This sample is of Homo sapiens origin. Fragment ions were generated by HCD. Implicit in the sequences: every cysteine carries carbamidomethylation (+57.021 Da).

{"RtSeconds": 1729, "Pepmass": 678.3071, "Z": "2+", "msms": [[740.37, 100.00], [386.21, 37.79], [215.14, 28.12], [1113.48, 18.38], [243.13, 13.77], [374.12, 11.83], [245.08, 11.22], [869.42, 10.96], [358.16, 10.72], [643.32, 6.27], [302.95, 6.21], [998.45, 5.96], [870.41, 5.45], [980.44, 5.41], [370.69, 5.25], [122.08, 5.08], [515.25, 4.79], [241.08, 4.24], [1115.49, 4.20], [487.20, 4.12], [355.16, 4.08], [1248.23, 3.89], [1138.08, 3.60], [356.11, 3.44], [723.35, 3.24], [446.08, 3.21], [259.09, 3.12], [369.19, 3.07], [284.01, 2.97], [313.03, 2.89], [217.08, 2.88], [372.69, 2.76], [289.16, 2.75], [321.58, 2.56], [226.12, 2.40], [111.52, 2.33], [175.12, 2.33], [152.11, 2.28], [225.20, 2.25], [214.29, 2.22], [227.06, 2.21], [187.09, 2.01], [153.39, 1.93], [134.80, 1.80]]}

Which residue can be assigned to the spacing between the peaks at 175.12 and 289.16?
The match is asparagine (N): gap 114.04, residue mass 114.04.

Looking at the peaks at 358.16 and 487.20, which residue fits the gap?
Difference 129.04, in line with glutamate (E) (residue mass 129.04).

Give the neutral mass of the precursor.
Computed: 1354.600 Da. Method: (m/z − 1.00728) × 2.

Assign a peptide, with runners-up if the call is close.
LEDEEPQEPNR
Probability: 99%

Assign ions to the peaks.
y6 (740.37), y3 (386.21), a2 (215.14), y9 (1113.48), b2 (243.13), internal EDE (374.12), internal ED (245.08), y7 (869.42), b3 (358.16), y5 (643.32), y8 (998.45), y8-H2O (980.44), y6^2 (370.69), y4 (515.25), internal EE-H2O (241.08), b4 (487.20), internal EPQ (355.16), internal EDE-H2O (356.11), internal EE (259.09), y3-NH3 (369.19), internal ED-CO (217.08), y2 (289.16), internal PQ (226.12), y1 (175.12), internal ED-H2O (227.06)

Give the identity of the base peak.
That peak, m/z 740.37, is y6: the last 6 residues (PQEPNR), charge 1+.

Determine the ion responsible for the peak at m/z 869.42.
m/z 869.42, ion y7, the last 7 residues (EPQEPNR), charge 1+.

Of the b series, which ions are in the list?
b2, b3 and b4.

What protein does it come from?
Reticulon-2 (RTN2, O75298), residues 168 to 178.